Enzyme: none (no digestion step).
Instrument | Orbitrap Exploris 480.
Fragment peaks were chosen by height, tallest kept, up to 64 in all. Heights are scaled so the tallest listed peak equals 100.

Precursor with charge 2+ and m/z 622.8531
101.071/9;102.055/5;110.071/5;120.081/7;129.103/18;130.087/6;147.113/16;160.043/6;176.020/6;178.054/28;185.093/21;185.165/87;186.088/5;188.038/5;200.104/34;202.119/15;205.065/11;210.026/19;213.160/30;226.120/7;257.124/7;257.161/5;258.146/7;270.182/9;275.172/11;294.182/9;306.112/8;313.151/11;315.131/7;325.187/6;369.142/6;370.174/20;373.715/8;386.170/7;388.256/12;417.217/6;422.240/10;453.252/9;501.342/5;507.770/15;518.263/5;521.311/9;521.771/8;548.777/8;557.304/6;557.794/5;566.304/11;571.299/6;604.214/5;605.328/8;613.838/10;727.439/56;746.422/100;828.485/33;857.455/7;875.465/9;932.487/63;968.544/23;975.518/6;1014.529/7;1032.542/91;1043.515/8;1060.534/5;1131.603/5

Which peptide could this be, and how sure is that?
LVGM(ox)TPEIIQK
Probability correct: 99%

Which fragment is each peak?
mz,ion
101.071,Imm-Q
102.055,Imm-E
129.103,y1-18
130.087,y1-17
147.113,y1
185.165,a2
205.065,internal-GM(ox)
213.160,b2
257.161,y2-18
258.146,y2-17
270.182,b3
275.172,y2
306.112,internal-GM(ox)T
388.256,y3
417.217,b4
501.342,y4
507.770,y9-18^2
518.263,b5
557.304,y10-18^2
557.794,y10-17^2
566.304,y10^2
727.439,y6
828.485,y7
968.544,y9-64
975.518,y8
1014.529,y9-18
1032.542,y9
1131.603,y10

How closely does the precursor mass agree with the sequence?
The computed m/z is 622.8496; the error is therefore +5.6 ppm.

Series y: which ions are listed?
y1, y2, y3, y4, y6, y7, y8, y9 and y10.

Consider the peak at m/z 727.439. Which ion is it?
That peak, m/z 727.439, is y6: the last 6 residues (PEIIQK), charge 1+.

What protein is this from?
Pre-mRNA-processing factor 19 (PRPF19, Q9UMS4), residues 165 to 175.